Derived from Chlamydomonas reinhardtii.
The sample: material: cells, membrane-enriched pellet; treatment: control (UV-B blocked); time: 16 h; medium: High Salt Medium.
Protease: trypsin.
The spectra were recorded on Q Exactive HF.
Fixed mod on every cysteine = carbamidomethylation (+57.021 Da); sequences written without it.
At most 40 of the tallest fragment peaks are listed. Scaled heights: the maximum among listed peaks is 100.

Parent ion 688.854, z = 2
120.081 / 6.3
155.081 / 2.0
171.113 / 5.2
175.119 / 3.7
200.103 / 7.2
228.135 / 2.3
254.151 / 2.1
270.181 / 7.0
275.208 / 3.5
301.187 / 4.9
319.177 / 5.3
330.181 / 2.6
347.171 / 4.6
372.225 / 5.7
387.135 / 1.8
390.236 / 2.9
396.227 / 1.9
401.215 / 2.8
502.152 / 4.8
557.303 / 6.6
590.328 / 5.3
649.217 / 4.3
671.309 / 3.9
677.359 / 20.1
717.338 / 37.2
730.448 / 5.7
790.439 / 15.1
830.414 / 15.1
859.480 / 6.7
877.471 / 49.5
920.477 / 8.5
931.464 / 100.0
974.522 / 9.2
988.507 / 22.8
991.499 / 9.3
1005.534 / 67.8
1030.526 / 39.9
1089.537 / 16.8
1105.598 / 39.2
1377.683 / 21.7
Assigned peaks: 301.19 = y3, 372.23 = y4, 557.30 = y6, 717.34 = y7, 830.41 = y8, 931.46 = y9, 1030.53 = y10, 200.10 = b3, 347.17 = b4, 319.18 = a4, 120.08 = imm(F)
Ranked matches: {"GAAFVTICNAAGPK": "99%"}
Monoisotopic mass: 1375.6918 Da; Explained intensity: 40%; Backbone bonds with an ion: 8 of 13; Protein match: Chloroplast triosephosphate isomerase (TIM, Q5S7Y5); Species: Chlamydomonas reinhardtii; Order not fixed by the main ion series: G1-A3, N9-A10, G12-K14
Further peaks fit a co-eluting peptide: VAVVQSLSGTGSLR (2+, m/z 687.39): 171.11 = b2, 175.12 = y1, 270.18 = b3, 590.33 = y6, 677.36 = y7, 790.44 = y8, 877.47 = y9, 1005.53 = y10